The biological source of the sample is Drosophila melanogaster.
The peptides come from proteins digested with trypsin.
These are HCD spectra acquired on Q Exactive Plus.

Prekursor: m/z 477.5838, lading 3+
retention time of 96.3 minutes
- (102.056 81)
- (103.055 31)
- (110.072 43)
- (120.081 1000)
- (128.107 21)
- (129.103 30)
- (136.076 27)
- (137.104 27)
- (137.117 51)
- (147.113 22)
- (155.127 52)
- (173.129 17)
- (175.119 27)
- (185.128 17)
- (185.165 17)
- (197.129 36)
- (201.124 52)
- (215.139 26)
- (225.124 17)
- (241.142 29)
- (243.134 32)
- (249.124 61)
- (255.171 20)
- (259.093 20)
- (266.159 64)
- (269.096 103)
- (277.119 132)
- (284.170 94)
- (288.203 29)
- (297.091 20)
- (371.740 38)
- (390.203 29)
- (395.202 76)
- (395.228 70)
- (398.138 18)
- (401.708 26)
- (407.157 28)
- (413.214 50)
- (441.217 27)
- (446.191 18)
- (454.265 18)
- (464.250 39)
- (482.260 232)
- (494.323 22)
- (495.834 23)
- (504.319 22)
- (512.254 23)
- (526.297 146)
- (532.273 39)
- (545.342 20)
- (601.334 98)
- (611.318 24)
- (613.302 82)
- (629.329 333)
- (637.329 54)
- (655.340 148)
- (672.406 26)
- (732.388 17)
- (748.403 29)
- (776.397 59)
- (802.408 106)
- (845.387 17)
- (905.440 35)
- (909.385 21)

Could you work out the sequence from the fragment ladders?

Charge 3+ and m/z 477.5838 put the neutral mass of the precursor at 1429.730 Da.

y series from the C-terminal end, starting value H2O + H+ (19.018):
y1 155.127: +136.109 = K(+8.01)
y2 284.170: +129.043 = E
y3 413.214: +129.044 = E
y4 526.297: +113.083 = L/I
y5 655.340: +129.043 = E
y6 802.408: +147.068 = F
MH+ exceeds the last y ion by 628.33, corresponding to residues left unassigned

The b ladder begins at 1.007 (a proton) and is read from the N-terminus:
b 395.228: +394.221 = residues left unassigned
b 482.260: +87.032 = S
b 629.329: +147.069 = F
b 776.397: +147.068 = F
b 905.440: +129.043 = E

Together the steps give [394.221 Da]SFFELEEK[Label:13C(6)15N(2)], with each open stretch written as its mass. Leu and Ile weigh the same, so both are written L.

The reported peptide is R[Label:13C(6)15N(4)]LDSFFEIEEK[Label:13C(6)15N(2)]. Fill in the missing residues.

- R[Label:13C(6)15N(4)]LD: calculated 394.220, observed 394.221
The peptide's calculated mass is 1429.721 Da.

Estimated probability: 0.99
Fragment assignments:
imm. E 102.056
imm. F 120.081
y1-H2O 137.117
y1 155.127
internal EI-CO 215.139
internal EI-H2O 225.124
internal EI 243.134
internal FE-CO 249.124
internal EE 259.093
y2-H2O 266.159
internal FE 277.119
y2 284.170
internal FEI 390.203
y3-H2O 395.202
b3 395.228
y6 2+ 401.708
y3 413.214
a4 454.265
b4-H2O 464.250
b4 482.260
y4 526.297
a5 601.334
b5-H2O 611.318
b5 629.329
y5-H2O 637.329
y5 655.340
a6 748.403
b6 776.397
y6 802.408
b7 905.440